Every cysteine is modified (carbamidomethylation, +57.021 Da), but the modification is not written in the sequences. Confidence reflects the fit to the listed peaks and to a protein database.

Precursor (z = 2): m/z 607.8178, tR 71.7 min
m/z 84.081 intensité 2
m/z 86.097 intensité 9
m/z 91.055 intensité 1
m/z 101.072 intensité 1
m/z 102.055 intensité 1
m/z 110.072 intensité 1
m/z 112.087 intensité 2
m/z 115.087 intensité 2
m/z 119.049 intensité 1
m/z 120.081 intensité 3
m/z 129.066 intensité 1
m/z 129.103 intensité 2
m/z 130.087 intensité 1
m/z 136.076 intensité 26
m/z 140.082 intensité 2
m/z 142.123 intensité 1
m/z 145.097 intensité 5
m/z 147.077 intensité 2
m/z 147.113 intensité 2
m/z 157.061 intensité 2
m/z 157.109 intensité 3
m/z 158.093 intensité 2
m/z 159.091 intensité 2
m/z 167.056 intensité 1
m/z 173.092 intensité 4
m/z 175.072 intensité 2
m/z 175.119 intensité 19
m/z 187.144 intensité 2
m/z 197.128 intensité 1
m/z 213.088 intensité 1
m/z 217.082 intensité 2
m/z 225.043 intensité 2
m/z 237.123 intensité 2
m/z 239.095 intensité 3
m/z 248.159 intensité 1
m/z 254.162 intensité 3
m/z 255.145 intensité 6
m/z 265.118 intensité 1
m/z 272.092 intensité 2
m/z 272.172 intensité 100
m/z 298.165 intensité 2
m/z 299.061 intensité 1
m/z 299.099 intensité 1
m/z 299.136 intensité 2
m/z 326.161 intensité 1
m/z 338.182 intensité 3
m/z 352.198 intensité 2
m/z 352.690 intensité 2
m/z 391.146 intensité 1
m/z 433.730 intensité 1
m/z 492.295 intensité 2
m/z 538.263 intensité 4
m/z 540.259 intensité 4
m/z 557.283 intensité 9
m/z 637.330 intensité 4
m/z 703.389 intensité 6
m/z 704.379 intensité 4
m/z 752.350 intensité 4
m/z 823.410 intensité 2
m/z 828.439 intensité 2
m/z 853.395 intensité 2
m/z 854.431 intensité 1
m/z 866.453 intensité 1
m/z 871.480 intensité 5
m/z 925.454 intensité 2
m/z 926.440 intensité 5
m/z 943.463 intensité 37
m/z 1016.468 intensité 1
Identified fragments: 175.119 y1+; 272.172 y2+; 557.283 b4+; 828.439 b7+; 943.463 b8+; 157.109 y1-H2O+; 158.093 y1-NH3+; 254.162 y2-H2O+; 255.145 y2-NH3+; 854.431 y8-H2O+; 326.161 b2-NH3+; 540.259 b4-NH3+; 925.454 b8-H2O+; 926.440 b8-NH3+; 213.088 internal DP; 86.097 L/I immonium; 112.087 R-NH3 immonium; 159.091 W immonium
Best match: RWVDALSDPR
Confidence: 0.90
Alternatives: none in contention
Share of listed intensity explained: 61%; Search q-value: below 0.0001
Another precursor seems to contribute: SSDTWVAEYR (2+), giving 175.072 b2+; 338.182 y2+; 391.146 b4+; 538.263 y4+; 637.330 y5+; 823.410 y6+

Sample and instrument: This one is from Glycine max. Sample conditions: material: leaf; setting: growth chamber, vermiculite; time: 28 days after planting. Digestion of the proteins employed trypsin. Instrument of acquisition: Q Exactive HF.